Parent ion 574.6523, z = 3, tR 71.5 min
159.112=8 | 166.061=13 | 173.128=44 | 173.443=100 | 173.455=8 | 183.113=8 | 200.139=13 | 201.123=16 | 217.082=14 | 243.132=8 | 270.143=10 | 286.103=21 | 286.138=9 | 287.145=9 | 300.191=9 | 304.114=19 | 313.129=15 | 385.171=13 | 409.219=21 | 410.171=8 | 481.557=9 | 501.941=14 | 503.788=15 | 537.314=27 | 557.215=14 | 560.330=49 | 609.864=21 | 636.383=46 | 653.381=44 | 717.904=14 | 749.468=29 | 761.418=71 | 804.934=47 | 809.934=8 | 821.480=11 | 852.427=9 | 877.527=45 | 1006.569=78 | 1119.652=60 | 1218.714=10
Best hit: LSSESVIEQIVKYAR 99%
Modifications: none
Formula: C76H128N20O25
Error: -0.5 ppm
Bonds covered: 12 of 14
Source protein: Small ribosomal subunit protein uS15 (RPS13, P05756)
Neutral mass: 1720.935 Da
Peak assignments: [(1006.57, "y8"), (761.42, "y13(2+)"), (1119.65, "y9"), (560.33, "y9(2+)"), (804.93, "y14(2+)"), (636.38, "y5"), (877.53, "y7"), (653.38, "y11(2+)"), (173.13, "a2"), (749.47, "y6"), (537.31, "y4"), (286.10, "internal-SSE-H2O"), (609.86, "y10(2+)"), (409.22, "y3"), (304.11, "internal-SSE"), (201.12, "b2"), (503.79, "y8(2+)"), (217.08, "internal-SE"), (717.90, "y12(2+)"), (270.14, "b3-H2O"), (1218.71, "y10"), (300.19, "internal-SVI"), (243.13, "internal-IE"), (183.11, "b2-H2O")]

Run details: Species sampled: Saccharomyces cerevisiae. The study asks how the ribosome quality control factor Asc1 controls the fate of HSP70 mRNA, and which proteins interact with Asc1. FLAG-tagged Asc1 was immunoprecipitated from yeast grown under heat shock or basal conditions and the co-purifying proteins were identified by LC-MS/MS. Only one heat-shock immunoprecipitation run is in this dataset. Conditions of this sample: strain: BY4741; material: cell lysate; genotype: Asc1-3xFLAG tagged; treatment: heat shock 42°C; time: 1 h; medium: YPD; extract: anti-FLAG immunoprecipitation. The sample was digested using trypsin. Data were collected on Orbitrap Fusion.